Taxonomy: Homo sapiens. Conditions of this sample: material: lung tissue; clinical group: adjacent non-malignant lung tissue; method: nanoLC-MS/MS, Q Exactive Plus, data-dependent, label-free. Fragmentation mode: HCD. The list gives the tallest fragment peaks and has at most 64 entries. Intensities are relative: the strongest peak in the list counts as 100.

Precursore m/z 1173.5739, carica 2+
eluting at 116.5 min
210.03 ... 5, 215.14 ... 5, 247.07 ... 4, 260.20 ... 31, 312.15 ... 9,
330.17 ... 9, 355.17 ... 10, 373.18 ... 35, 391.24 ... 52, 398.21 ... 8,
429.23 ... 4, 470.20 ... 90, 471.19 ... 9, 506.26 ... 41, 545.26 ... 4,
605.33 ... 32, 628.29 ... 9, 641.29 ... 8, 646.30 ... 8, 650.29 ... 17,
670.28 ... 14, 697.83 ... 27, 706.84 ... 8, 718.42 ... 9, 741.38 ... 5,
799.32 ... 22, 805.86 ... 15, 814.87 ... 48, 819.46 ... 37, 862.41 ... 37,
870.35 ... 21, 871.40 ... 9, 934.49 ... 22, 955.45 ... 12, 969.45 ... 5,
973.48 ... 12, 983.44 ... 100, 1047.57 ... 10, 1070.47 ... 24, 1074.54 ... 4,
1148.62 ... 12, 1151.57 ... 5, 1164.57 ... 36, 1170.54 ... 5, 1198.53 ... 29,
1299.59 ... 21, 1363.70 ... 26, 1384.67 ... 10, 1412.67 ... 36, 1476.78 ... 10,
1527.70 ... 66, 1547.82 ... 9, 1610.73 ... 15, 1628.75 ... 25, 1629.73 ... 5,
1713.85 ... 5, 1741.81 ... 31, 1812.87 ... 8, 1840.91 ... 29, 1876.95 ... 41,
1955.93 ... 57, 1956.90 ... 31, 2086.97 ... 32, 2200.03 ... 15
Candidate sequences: {"(pyro)-QSRDAEEAISQTIDTIVDMIK": "confident, 99%"}
Mods: cyclisation to pyroglutamate on the N-terminus | Molecular formula: C98H164N26O38S | Mass error: -3.8 ppm | Intensity explained: 89% | Protein: Collagen alpha-1(VI) chain (COL6A1, P12109) | Species: Homo sapiens | Stretches of unproven order: Q1-S2, A5-E6
Annotated peaks: y2 260.20 | y3 391.24 | y4 506.26 | y5 605.33 | y6 718.42 | y7 819.46 | y8 934.49 | y9 1047.57 | y10 1148.62 | y12 1363.70 | y13 1476.78 | y14 1547.82 | y17 1876.95 | y19++ 1074.54 | b3 355.17 | b4 470.20 | b6 670.28 | b7 799.32 | b8 870.35 | b9 983.44 | b10 1070.47 | b11 1198.53 | b12 1299.59 | b12++ 650.29 | b13 1412.67 | b13++ 706.84 | b14 1527.70 | b15 1628.75 | b15++ 814.87 | b16 1741.81 | b16++ 871.40 | b17 1840.91 | b18 1955.93 | b19 2086.97 | b20 2200.03 | b12-H2O++ 641.29 | b13-H2O++ 697.83 | b15-H2O 1610.73 | b15-H2O++ 805.86 | b16-H2O++ 862.41 | b18-H2O++ 969.45 | a9 955.45 | a11 1170.54 | a13 1384.67 | precursor-H2O++ 1164.57 | internal TI 215.14 | internal DM 247.07 | internal TID-H2O 312.15 | internal TID 330.17 | internal DTIV 429.23